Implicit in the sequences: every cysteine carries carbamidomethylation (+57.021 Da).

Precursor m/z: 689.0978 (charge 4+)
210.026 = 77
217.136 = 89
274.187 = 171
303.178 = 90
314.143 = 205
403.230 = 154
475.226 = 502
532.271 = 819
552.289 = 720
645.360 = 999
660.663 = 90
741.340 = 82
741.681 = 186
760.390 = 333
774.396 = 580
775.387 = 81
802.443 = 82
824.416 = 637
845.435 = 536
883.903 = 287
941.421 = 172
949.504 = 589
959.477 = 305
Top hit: MINKESLTHHISQQFNAELEEVR
ID confidence: probable, 90%
Close rivals: none
Mods: none
Calculated mass: 2752.3603 Da
Precursor mass error: +0.7 ppm
Bond coverage: 9 of 22
Measured neutral mass: 2752.362 Da
Order not shown by the fragments: M1-Q13, V22-R23
Fragment assignments: y2 = 274.187, y3 = 403.230, y4 = 532.271, y5 = 645.360, y6 = 774.396, y7 = 845.435, y8 = 959.477, b13(2+) = 760.390, b14(2+) = 824.416, b17(3+) = 660.663, a2 = 217.136

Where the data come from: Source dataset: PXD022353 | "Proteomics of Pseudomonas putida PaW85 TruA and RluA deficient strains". This sample is of Pseudomonas putida KT2440 origin. Recorded for this sample: strain: PaW85 (KT2440 isogenic); material: whole cells; genotype: wild type; medium: M9 glucose + casamino acids; time: mid-log phase. Digest: trypsin. The spectra were recorded on LTQ Orbitrap XL.